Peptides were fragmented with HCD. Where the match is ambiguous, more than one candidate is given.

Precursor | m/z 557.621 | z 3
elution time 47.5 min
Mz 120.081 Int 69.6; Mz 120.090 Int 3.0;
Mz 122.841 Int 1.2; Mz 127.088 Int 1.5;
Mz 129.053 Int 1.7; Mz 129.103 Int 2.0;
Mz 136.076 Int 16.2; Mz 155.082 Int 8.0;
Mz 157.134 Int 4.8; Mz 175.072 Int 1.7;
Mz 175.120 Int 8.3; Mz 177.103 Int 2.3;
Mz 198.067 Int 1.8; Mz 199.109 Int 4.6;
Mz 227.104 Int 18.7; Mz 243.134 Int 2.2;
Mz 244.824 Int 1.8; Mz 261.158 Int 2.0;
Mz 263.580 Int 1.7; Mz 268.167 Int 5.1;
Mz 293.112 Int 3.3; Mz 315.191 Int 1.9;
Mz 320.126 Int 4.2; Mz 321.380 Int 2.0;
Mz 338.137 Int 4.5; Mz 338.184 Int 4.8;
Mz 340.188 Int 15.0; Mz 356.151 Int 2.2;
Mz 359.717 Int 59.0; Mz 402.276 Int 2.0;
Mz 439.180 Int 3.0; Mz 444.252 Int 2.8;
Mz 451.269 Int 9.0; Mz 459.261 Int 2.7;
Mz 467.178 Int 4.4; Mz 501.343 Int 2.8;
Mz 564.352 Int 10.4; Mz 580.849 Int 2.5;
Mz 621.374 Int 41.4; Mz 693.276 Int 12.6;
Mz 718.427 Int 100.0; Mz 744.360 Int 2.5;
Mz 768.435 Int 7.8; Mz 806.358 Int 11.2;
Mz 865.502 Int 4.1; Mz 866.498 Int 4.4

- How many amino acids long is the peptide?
  The peptide is 14 residues long.

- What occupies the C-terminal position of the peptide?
  It is arginine (R).

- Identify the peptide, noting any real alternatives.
  SSYEPELFPGLIYR [99%]

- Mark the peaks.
  - y1+, 175.120
- y2+, 338.184
- y3+, 451.269
- y4+, 564.352
- y5+, 621.374
- y6+, 718.427
- y6++, 359.717
- y7+, 865.502
- b2+, 175.072
- b3+, 338.137
- b4+, 467.178
- b6+, 693.276
- b7+, 806.358
- b3-H2O+, 320.126
- int(PG-CO), 127.088
- int(PG), 155.082
- int(EP-CO), 199.109
- int(EP), 227.104
- int(EL), 243.134
- int(PGL), 268.167
- int(YE), 293.112
- int(PEL), 340.188
- imm. F, 120.081
- imm. Y, 136.076
- y7+ M+1, 866.498

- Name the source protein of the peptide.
  TATA-box-binding protein (TBP, P20226), residues 281 to 294 (other genes whose proteins hold it: 1).

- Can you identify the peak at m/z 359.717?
  That peak, m/z 359.717, is y6++: the last 6 residues (PGLIYR), charge 2+.